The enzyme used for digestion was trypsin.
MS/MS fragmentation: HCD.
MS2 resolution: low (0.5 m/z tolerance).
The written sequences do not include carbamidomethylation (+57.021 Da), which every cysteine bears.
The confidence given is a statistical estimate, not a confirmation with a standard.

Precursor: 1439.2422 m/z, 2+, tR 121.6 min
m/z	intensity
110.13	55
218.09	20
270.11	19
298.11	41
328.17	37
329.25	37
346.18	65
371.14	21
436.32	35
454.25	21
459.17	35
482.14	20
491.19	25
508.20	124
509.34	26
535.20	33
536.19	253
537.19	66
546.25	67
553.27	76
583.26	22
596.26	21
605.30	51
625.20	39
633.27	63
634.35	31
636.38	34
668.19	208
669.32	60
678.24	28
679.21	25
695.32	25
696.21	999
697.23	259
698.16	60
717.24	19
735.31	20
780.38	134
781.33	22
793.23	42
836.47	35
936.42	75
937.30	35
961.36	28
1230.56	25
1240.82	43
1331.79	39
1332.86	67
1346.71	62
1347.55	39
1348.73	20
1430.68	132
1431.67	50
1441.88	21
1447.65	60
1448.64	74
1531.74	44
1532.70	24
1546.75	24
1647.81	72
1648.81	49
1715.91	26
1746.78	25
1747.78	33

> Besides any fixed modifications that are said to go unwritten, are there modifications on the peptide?
The answer is no.

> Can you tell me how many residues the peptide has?
28 residues in total.

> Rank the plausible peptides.
VDALHCPPAAVVTVTPSPEGVFSSLQAK
Posterior probability: 99%

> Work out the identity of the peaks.
696.21 (b6) | 697.23 (b6 isotope) | 536.19 (b5) | 668.19 (a6) | 780.38 (y7) | 508.20 (a5) | 936.42 (y9) | 1647.81 (y16) | 546.25 (y5) | 537.19 (b5 isotope) | 346.18 (y3) | 633.27 (y6) | 1346.71 (y13) | 1447.65 (y14) | 110.13 (Imm-H) | 1648.81 (y16 isotope) | 1531.74 (b15) | 793.23 (b7) | 1347.55 (y13 isotope) | 328.17 (y3-H2O) | 459.17 (y4) | 937.30 (y9 isotope) | 1747.78 (y17 isotope) | 634.35 (y6 isotope) | 678.24 (b6-H2O) | 961.36 (b9) | 1715.91 (b17) | 1230.56 (b12) | 1746.78 (y17) | 1546.75 (y15) | 1532.70 (b15 isotope) | 781.33 (y7 isotope) | 371.14 (a4) | 218.09 (y2)

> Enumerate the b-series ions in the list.
b5, b6, b7, b9, b12, b15 and b17.